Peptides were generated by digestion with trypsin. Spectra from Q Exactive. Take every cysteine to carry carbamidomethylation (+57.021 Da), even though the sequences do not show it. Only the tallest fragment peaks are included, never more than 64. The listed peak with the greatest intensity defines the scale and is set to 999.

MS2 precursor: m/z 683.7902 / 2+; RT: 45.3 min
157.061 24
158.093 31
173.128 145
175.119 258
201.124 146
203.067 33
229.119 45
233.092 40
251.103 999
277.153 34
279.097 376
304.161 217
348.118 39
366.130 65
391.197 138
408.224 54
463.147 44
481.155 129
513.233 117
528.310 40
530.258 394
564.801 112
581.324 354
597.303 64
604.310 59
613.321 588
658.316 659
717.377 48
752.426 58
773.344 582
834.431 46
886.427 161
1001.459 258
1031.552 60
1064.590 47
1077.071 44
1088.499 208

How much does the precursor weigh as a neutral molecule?
The calculation (m/z − 1.00728) × 2 returns 1365.566 Da.

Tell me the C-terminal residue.
R = arginine.

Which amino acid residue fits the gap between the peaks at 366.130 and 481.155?
The gap is 115.025, which matches aspartate (D), residue mass 115.027.

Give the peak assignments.
175.119 (y1 +R), 304.161 (y2 +E), 530.258 (y4 +PE), 658.316 (y6 +GA), 773.344 (y7 +D), 886.427 (y8 +I), 1001.459 (y9 +D), 1088.499 (y10 +S), 279.097 (b2 +DY), 366.130 (b3 +S), 481.155 (b4 +D), 158.093 (y1-NH3), 513.233 (y4-NH3), 348.118 (b3-H2O), 463.147 (b4-H2O), 251.103 (a2), 201.124 (DI-CO internal), 203.067 (SD internal), 229.119 (DI internal)

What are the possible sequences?
DYSDIDGAPEER
Reliability: 0.99

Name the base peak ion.
Assignment for m/z 251.103: a2, i.e. the first 2 residues (DY), charge 1+, minus CO.